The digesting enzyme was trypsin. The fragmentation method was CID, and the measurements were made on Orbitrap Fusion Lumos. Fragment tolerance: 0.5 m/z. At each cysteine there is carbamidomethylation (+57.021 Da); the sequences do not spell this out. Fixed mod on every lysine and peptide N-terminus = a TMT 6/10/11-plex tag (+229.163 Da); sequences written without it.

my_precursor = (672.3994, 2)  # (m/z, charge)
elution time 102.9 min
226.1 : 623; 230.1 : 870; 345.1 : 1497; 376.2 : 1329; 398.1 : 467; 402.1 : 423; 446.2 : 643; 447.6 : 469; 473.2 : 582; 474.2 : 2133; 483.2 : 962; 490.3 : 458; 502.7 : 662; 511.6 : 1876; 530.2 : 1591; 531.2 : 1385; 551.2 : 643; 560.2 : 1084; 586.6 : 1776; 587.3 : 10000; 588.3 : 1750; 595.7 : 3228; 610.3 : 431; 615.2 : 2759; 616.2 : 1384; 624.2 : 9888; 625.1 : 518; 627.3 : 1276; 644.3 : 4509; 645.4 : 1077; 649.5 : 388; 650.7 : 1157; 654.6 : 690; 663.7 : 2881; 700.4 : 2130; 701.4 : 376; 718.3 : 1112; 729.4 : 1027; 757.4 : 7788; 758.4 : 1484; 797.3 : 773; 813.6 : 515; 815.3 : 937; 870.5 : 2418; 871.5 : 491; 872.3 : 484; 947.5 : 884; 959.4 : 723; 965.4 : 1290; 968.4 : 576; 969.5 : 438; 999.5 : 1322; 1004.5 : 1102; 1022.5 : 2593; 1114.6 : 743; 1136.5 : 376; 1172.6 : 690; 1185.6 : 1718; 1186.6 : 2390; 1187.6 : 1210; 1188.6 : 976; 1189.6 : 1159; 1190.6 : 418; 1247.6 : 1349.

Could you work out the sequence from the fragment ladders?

The precursor ion at m/z 672.3994 carries charge 2+, so its neutral mass is 1342.784 Da.

y-ion ladder, read starting at the C-terminus, from H2O plus a proton (19.018):
y1 376.2: +357.2 = K(+229.16)
y2 490.3: +114.1 = N
y3 587.3: +97.0 = P
y4 700.4: +113.1 = L/I
y5 813.6: +113.2 = L/I
y6 870.5: +56.9 = G
y7 999.5: +129.0 = E
From the end of the y ladder to the whole peptide (MH+): 344.3 = D with the terminal +229.16

The b-ion series, read from the N-terminus, with a start of 1.007 (one proton):
b1 345.1: +344.1 = D with the terminal +229.16
b2 474.2: +129.1 = E
b3 531.2: +57.0 = G
b4 644.3: +113.1 = L/I
b5 757.4: +113.1 = L/I
b7 968.4: +211.0 = a gap that may be N + P (this step gives no order)
What remains between the final b ion and the whole peptide (MH+, less water)? 357.4 = K(+229.16)

So the match is DEGLLPNK, and its mass works out to 1342.786 Da. Caveat: nothing in these steps tells L from I.

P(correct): 99%
Ions assigned:
587.3,y3
757.4,b5
644.3,b4
663.7,prec-H2O++
870.5,y6
474.2,b2
700.4,y4
588.3,y3 M+1
345.1,b1
758.4,b5 M+1
531.2,b3
376.2,y1
999.5,y7
645.4,b4 M+1
729.4,a5
446.2,a2
473.2,y2-NH3
968.4,b7
813.6,y5
871.5,y6 M+1
490.3,y2
969.5,b7 M+1
701.4,y4 M+1